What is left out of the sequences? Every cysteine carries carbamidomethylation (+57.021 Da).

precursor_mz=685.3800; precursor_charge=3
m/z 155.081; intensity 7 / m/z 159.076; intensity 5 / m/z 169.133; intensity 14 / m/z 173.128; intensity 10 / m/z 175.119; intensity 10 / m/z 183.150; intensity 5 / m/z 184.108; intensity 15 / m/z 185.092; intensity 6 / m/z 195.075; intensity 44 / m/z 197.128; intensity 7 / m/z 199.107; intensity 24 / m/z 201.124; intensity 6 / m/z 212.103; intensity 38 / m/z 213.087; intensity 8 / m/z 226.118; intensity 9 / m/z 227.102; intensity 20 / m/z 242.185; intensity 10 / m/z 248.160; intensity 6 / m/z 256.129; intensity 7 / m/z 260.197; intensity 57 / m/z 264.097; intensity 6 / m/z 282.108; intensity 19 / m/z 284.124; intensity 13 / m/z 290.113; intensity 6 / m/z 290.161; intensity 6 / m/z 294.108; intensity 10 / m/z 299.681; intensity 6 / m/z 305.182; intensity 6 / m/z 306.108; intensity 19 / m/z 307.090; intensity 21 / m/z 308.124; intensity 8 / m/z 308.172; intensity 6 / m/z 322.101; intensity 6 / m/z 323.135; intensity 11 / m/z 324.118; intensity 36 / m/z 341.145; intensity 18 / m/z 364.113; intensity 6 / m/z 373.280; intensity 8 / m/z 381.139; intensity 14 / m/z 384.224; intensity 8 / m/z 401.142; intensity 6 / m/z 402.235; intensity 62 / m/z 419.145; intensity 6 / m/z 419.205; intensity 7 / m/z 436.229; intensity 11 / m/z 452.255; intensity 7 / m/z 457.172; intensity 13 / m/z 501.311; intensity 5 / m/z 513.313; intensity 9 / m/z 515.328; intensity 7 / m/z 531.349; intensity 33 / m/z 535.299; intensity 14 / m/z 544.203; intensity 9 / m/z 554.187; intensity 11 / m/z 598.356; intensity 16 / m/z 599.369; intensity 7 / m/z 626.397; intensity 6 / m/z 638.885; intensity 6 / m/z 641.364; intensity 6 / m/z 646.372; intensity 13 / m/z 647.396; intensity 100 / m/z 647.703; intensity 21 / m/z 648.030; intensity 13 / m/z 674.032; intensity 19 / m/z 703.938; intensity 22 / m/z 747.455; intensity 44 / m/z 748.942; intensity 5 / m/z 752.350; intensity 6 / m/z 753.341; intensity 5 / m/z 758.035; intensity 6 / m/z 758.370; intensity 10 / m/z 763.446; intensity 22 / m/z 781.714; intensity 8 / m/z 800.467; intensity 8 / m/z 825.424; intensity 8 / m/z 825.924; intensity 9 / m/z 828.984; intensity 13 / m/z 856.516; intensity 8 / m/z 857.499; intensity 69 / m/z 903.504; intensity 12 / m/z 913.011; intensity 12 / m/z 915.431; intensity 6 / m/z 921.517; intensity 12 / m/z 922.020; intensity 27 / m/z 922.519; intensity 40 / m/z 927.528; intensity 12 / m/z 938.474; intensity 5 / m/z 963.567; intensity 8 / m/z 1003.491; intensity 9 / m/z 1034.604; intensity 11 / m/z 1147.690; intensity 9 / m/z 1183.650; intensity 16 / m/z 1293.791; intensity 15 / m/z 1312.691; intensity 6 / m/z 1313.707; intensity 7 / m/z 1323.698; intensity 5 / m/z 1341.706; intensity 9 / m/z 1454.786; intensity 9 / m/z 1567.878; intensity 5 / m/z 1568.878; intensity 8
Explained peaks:
  260.197 y2
  373.280 y3
  531.349 y5
  646.372 y6
  856.516 y8
  1293.791 y12
  647.396 y12(2+)
  703.938 y13(2+)
  747.455 y14(2+)
  828.984 y15(2+)
  857.499 y16(2+)
  922.020 y17(2+)
  212.103 b2
  341.145 b3
  242.185 y2-H2O
  638.885 y12-NH3(2+)
  913.011 y17-H2O(2+)
  195.075 b2-NH3
  323.135 b3-H2O
  324.118 b3-NH3
  381.139 b4-NH3
  544.203 b5-NH3
  184.108 a2
  159.076 int GT
  173.128 int SI-CO
  199.107 int PE-CO
  201.124 int SI
  227.102 int PE
  284.124 int PEG
  290.113 int GYS-H2O
  308.124 int GYS
  922.519 y17(2+)+i
Suggested sequence: NPEGYSIPLRAPIDGTILK 0.99
Modifications: none
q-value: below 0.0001
Organism: Ruegeria pomeroyi
Residues the ladder does not order: N1-P2, P8-A11, P12-I13, G15-T16, L18-K19

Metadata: Species listed for the study: Alteromonas macleodii and Ruegeria pomeroyi DSS-3. Sample conditions: strain: DSS-3; material: cells; medium: acetate. Enzyme used for proteolysis: trypsin. Instrument: Orbitrap Fusion.